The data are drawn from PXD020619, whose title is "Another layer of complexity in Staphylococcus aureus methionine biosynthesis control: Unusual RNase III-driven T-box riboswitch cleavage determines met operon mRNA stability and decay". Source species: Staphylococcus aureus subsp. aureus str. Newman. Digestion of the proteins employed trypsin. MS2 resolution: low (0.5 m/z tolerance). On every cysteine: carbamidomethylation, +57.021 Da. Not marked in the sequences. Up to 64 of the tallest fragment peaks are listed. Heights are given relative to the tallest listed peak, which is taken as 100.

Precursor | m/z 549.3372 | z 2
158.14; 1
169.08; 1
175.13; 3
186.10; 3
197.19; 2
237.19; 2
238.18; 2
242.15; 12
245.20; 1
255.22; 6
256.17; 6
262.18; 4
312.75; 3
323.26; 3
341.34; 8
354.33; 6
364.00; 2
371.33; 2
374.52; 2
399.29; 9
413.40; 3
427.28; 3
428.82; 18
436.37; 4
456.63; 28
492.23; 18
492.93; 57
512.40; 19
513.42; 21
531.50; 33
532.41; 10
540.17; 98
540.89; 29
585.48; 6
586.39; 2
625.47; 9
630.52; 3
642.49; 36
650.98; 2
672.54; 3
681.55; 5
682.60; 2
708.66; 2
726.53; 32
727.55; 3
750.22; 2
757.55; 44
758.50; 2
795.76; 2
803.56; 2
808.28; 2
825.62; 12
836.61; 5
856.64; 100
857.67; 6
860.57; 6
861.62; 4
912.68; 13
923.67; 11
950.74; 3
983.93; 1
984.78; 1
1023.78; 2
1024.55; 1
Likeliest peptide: IKVDEPLKR
Probability: 0.99
PTMs: none
Elemental formula: C49H88N14O14
Monoisotopic mass: 1096.6604 Da
Bonds covered: 6 of 8
Protein: UDP-N-acetylenolpyruvoylglucosamine reductase (murB, A6QF47)
Location: 19-27
Observed mass: 1096.660 Da
Peak identities: 175.13: y1, 242.15: b2, 323.26: b3-H2O, 341.34: b3, 399.29: y3-NH3, 428.82: y7 2+, 492.93: y8 2+, 513.42: y4, 540.17: parent-H2O 2+, 585.48: b5, 586.39: b5 isotope, 625.47: y5-NH3, 642.49: y5, 757.55: y6, 758.50: y6 isotope, 856.64: y7, 857.67: y7 isotope, 923.67: b8